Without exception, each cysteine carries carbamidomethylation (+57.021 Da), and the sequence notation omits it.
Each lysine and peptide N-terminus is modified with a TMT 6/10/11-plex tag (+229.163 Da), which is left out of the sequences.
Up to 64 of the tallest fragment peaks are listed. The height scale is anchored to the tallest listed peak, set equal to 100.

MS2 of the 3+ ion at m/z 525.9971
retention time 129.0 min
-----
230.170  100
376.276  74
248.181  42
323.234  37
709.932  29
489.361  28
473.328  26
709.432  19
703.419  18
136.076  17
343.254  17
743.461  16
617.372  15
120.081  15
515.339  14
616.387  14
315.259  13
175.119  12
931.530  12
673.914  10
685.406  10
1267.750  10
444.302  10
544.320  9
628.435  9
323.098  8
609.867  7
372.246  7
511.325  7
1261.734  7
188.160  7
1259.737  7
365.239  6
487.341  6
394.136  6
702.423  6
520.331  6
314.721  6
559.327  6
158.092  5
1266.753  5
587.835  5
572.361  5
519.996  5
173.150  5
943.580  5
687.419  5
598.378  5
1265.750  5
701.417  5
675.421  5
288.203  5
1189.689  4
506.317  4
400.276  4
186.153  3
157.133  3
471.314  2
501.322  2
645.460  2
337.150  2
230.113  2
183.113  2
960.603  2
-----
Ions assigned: y1 at 376.28 | y2 at 489.36 | y3 at 645.46 | y3(2+) at 323.23 | y6 at 960.60 | y9(2+) at 617.37 | b1 at 343.25 | b2 at 444.30 | b3 at 515.34 | b4 at 616.39 | b5 at 703.42 | b7 at 931.53 | b8(2+) at 544.32 | y3-NH3 at 628.44 | y3-NH3(2+) at 314.72 | y4-NH3 at 743.46 | y6-NH3 at 943.58 | b4-H2O at 598.38 | b5-H2O at 685.41 | a1 at 315.26 | a3 at 487.34 | a5 at 675.42 | prec-H2O(3+) at 520.00 | cleaved tag at 230.17 | prec-H2O(3+) 13C at 520.33
Rank 1: LTATSIDRLK
Probability correct: 99%
Mods: only the fixed ones
Elemental formula: C64[13C]8H128N16[15N]2O20
Precursor error: -4.2 ppm
Share of listed intensity explained: 57%
Bond coverage: 8 of 9
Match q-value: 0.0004
Order not shown by the fragments: I6-D7

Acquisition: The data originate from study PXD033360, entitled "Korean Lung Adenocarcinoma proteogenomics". Taxon: Homo sapiens. Recorded for this sample: material: lung tissue; clinical group: never-smoker lung adenocarcinoma without EGFR or ALK alteration; extract: tryptic peptides, high-pH reversed-phase fraction, global proteome; fraction: 20. Digestion protease: trypsin. Instrument used: Q Exactive. Fragmentation used: HCD.